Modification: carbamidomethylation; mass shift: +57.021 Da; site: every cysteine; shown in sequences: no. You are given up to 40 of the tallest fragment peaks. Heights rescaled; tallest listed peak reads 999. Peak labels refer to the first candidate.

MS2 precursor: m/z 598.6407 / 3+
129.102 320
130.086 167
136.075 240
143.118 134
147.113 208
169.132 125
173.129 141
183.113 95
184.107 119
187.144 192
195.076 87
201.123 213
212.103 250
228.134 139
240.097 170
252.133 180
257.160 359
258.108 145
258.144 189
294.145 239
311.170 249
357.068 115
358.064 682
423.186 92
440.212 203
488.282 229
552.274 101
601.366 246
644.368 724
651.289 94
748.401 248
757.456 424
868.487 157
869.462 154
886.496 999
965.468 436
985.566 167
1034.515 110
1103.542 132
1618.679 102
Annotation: 129.102 -> y1-18 | 130.086 -> y1-17 | 147.113 -> y1 | 257.160 -> y2-18 | 258.144 -> y2-17 | 488.282 -> y5 | 552.274 -> y11-18^2 | 601.366 -> y6 | 748.401 -> y7 | 1103.542 -> y11-18
Assignment: GGGLSSTISGTQM(+15.99)LGGVQK
Confidence: 0.90
Modified residues: oxidation on M13 | Elemental formula: C73H128N22O28S | Intensity explained: 23% | Cleavages seen: 4 of 18 | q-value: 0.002 | Neutral mass: 1792.900 Da | Residues whose order the peaks leave open: G1-Q12, G15-Q18

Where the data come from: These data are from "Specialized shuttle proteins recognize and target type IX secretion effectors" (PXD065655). The sample derives from Flavobacterium johnsoniae. Cells cross-linked with DSSO, lysed in DDM, anti-GFP agarose pull-down, short SDS-PAGE stacking, in-gel trypsin digest; nanoLC C18 50 cm, Q Exactive Plus, data-dependent top-10 HCD, label-free quantification. Sample details: strain: CJ1827 (streptomycin-resistant derivative of ATCC 17061); material: cell lysate; medium: Casitone Yeast Extract (CYE); extract: anti-GFP co-immunoprecipitation after DSSO cross-linking. Digestion: trypsin. Recorded on Q Exactive Plus. Charge deconvolution was applied to those fragments whose charge was readable.